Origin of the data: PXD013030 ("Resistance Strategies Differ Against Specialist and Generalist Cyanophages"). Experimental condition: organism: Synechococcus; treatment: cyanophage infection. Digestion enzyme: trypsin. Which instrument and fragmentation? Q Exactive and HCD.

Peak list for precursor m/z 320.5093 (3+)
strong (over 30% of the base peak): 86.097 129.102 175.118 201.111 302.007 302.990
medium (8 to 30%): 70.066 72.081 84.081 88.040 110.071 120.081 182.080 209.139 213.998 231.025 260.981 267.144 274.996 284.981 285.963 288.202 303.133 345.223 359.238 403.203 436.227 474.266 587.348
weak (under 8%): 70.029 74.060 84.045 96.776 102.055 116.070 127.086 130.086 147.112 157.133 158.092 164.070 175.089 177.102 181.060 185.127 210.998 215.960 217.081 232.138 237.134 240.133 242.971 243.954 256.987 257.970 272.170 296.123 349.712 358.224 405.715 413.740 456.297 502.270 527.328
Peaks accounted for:
84.045,immonium E-H2O
84.081,immonium K-NH3
86.097,immonium L/I
88.040,a1
102.055,immonium E
158.092,y1-NH3
175.118,y1
217.081,a2
288.202,y2
349.712,y6-NH3^2+
358.224,y6^2+
359.238,y3
413.740,y7-H2O^2+
474.266,y4
587.348,y5
Best hit: DEKLDAIR
Conf.: 0.99
Modified residues: none
Formula: C40H70N12O15
Calculated mass: 958.5084 Da
Precursor mass error: -2.4 ppm
Share of listed intensity explained: 31%
Bond coverage: 6 of 7
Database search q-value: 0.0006
Stretches of unproven order: D1-E2